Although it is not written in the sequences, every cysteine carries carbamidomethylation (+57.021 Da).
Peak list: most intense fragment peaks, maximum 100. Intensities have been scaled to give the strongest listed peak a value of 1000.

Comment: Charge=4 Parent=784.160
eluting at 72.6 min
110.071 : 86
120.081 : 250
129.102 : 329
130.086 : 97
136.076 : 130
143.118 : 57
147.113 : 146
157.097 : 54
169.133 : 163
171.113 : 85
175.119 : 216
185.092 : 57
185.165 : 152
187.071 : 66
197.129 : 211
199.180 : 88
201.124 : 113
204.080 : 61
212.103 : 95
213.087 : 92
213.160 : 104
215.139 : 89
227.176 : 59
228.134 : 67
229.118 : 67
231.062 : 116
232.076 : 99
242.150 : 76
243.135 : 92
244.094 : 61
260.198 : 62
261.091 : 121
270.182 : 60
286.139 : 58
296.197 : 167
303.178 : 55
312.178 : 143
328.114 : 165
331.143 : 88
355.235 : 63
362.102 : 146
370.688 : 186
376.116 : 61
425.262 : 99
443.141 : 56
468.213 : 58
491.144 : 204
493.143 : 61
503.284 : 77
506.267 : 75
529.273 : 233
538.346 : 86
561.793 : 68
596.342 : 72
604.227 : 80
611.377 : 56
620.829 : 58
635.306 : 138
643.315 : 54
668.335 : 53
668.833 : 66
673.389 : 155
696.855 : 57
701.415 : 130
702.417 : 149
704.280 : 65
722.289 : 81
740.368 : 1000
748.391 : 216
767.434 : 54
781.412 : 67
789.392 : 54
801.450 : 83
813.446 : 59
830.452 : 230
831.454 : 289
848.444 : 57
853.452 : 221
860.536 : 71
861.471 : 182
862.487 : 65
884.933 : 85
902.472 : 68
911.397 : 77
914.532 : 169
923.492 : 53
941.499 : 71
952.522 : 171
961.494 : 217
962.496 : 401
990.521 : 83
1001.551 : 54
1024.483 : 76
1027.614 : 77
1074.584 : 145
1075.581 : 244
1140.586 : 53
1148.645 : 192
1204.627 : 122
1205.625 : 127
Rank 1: VIGIDLGTTNSCVAVLEGGEPVVIPNPEGAR [good]
Modifications: only the fixed ones | Chemical formula: C135H225N37O46S | Calculated monoisotopic mass: 3132.6125 Da | Cleavages seen: 11 of 30 | Protein match: Chaperone protein DnaK (dnaK, A0A857DFR9) | Location: 4-34 | Measured neutral mass: 3132.611 Da | Order taken from the database: V1-I2, I4-L6, G7-E20, P21-V22, P27-E28, G29-A30
Annotation: 175.119 [y1], 185.165 [a2], 213.160 [b2], 244.094 [EGG internal], 270.182 [b3], 286.139 [GID internal], 296.197 [PVV internal], 303.178 [y3], 331.143 [CVA internal], 370.688 [y7 2+], 529.273 [y5], 611.377 [b6], 643.315 [y6], 740.368 [y7], 853.452 [y8], 952.522 [y9], 1148.645 [y11]

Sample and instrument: The analysed material came from Dehalobacter restrictus. Sonication lysis, ultracentrifugation into soluble and membrane fractions, RapiGest, reduction/alkylation, Trypsin/LysC digestion, C18 stage tip; nanoLC C18 150 min gradient on Orbitrap Exploris 480, DDA top10 HCD. The proteins were cleaved with trypsin. Peptides were fragmented with HCD and the spectra were recorded on Orbitrap Exploris 480.